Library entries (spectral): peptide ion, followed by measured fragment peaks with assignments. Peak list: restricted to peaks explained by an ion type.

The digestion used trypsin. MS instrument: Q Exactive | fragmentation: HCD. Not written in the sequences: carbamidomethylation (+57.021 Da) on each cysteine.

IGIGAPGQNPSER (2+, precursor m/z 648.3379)
```text
101.0710, 3% = Q immonium
143.1174, 8% = a2
171.1123, 8% = b2
175.1190, 7% = y1
228.1333, 8% = int GIG
242.1490, 4% = int IGA
299.1701, 42% = int GIGA
384.2591, 17% = a5
412.2540, 7% = b5
442.7127, 38% = y8++
478.2296, 5% = y9++
488.2428, 10% = y4
602.2867, 4% = y5
787.3606, 5% = y7
884.4178, 100% = y8
955.4558, 6% = y9
1012.4757, 24% = y10
1182.5793, 3% = y12
```
How sure: 99%

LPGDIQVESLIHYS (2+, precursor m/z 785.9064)
```text
110.0713, 100% = H immonium
136.0752, 26% = Y immonium
183.1484, 20% = a2
211.1434, 12% = b2
242.1482, 7% = int IQ
269.1112, 11% = y2
270.1075, 27% = int PGD
301.1283, 21% = int HY
355.1957, 12% = a4
383.1902, 38% = b4
406.1705, 67% = y3
468.2805, 14% = a5
496.2754, 12% = b5
511.2486, 15% = int PGDIQ
519.2532, 9% = y4
610.3176, 10% = int PGDIQV
624.3328, 10% = b6
651.8537, 70% = b12++
720.3661, 11% = y13-H2O++
723.4057, 8% = b7
729.3640, 79% = y13++
733.3839, 17% = b13++
776.9033, 7% = parent-H2O++
777.4039, 11% = parent-H2O++ M+1
848.4099, 21% = y7
921.4661, 11% = b9-H2O
939.4767, 16% = b9
947.4791, 20% = y8
1034.5491, 10% = b10-H2O
1052.5598, 35% = b10
1058.5149, 8% = y9-NH3
1075.5374, 18% = y9
1165.6426, 38% = b11
1188.6201, 8% = y10
1189.6194, 9% = y10 M+1
1360.6692, 17% = y12
```
How sure: 99%

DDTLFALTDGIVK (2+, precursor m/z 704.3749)
```text
120.0806, 33% = F immonium
129.1019, 12% = y1-H2O
147.1122, 15% = y1
157.1331, 10% = int AL-CO
185.1281, 12% = int AL
185.1639, 12% = int IV-CO
187.1432, 13% = int TL-CO
197.1277, 12% = int TL-H2O
203.0653, 7% = a2
213.1585, 10% = int IV
215.1379, 26% = int TL
231.0601, 27% = b2
246.1794, 13% = y2
304.1133, 12% = a3
314.0966, 72% = b3-H2O
332.1071, 78% = b3
416.2851, 22% = y4
417.1950, 7% = a4
427.1791, 32% = b4-H2O
445.1917, 15% = b4
531.3153, 10% = y5
632.3577, 36% = y6
745.4402, 42% = y7
816.4786, 79% = y8
963.5463, 100% = y9
1076.6323, 13% = y10
```
How sure: 90%